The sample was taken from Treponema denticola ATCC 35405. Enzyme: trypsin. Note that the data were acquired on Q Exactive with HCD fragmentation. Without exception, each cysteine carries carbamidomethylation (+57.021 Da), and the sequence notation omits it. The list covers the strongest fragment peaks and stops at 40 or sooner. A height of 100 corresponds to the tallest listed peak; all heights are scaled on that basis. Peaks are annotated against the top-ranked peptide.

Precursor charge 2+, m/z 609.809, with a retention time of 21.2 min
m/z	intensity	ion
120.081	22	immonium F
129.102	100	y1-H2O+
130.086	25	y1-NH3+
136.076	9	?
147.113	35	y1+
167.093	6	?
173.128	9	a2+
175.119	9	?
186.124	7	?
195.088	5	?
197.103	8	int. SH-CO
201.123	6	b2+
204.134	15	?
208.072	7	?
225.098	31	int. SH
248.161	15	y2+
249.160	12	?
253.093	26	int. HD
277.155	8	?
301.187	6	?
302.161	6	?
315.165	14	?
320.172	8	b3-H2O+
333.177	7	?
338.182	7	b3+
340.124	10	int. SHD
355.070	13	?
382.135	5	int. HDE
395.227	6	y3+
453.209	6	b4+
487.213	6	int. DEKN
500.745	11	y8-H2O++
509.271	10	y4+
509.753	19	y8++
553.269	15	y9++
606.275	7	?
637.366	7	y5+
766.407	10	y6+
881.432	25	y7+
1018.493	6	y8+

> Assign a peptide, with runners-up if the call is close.
- ISHDEKNFTK, probability 0.99

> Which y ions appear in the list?
y1, y2, y3, y4, y5, y6, y7, y8 and y9.

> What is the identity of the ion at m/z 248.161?
The peak at m/z 248.161 is assigned to y2+, which represents the last 2 residues (TK), charge 1+.

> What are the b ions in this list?
b2, b3 and b4.